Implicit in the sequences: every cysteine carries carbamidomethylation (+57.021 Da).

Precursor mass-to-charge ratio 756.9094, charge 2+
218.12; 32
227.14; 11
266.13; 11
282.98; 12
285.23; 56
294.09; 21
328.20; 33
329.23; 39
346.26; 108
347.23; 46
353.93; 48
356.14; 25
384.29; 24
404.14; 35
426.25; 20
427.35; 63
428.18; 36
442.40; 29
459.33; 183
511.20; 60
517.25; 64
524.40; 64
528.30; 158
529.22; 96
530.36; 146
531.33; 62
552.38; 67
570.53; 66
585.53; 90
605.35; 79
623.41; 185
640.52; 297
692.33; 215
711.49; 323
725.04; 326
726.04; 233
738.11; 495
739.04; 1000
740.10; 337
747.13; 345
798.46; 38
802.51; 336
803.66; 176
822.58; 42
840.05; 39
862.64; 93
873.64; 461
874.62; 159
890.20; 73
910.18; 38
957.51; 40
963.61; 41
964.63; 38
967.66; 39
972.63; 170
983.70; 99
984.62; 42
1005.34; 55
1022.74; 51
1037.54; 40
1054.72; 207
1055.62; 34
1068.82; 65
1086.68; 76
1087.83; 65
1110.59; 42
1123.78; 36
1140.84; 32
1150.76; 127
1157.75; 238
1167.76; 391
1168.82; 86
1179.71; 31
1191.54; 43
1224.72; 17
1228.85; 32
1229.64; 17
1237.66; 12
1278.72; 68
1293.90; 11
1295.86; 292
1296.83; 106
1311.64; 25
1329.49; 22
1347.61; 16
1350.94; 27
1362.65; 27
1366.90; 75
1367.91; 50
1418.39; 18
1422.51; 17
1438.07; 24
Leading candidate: AAAAAANVASNAALQAK [secure, 99%]
Modified residues: none
Calculated monoisotopic mass: 1511.8056 Da
Explained intensity: 51%
Bonds covered: 12 of 16
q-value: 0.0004
Observed mass: 1511.804 Da
Order not shown by the fragments: N11-A12
Fragment matches: 218.12 is y(2) | 285.23 is b(4) | 329.23 is y(3)-NH3 | 346.26 is y(3) | 427.35 is b(6) | 442.40 is y(4)-NH3 | 459.33 is y(4) | 524.40 is b(7)-NH3 | 530.36 is y(5) | 531.33 is y(5) M+1 | 623.41 is b(8)-NH3 | 640.52 is b(8) | 711.49 is b(9) | 798.46 is b(10) | 802.51 is y(8) | 803.66 is y(8) M+1 | 873.64 is y(9) | 874.62 is y(9) M+1 | 972.63 is y(10) | 983.70 is b(12) | 984.62 is b(12) M+1 | 1037.54 is b(13)-NH3 | 1054.72 is b(13) | 1055.62 is b(13) M+1 | 1068.82 is y(11)-H2O | 1086.68 is y(11) | 1087.83 is y(11) M+1 | 1140.84 is y(12)-NH3 | 1150.76 is b(14)-NH3 | 1157.75 is y(12) | 1167.76 is b(14) | 1168.82 is b(14) M+1 | 1228.85 is y(13) | 1278.72 is b(15)-NH3 | 1295.86 is b(15) | 1296.83 is b(15) M+1 | 1366.90 is b(16) | 1367.91 is b(16) M+1

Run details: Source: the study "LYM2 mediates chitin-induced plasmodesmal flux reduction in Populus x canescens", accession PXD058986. The sample is from Populus tremula x Populus alba. Conditions of this sample: strain: INRA 717-1B4; material: leaf; extract: chitin bead affinity pull-down, SDS-PAGE gel slice in-gel tryptic digest. The protein sample was treated with trypsin for digestion. Spectra were acquired on LTQ Orbitrap Velos. Low-resolution MS/MS; allow 0.5 m/z on fragment masses.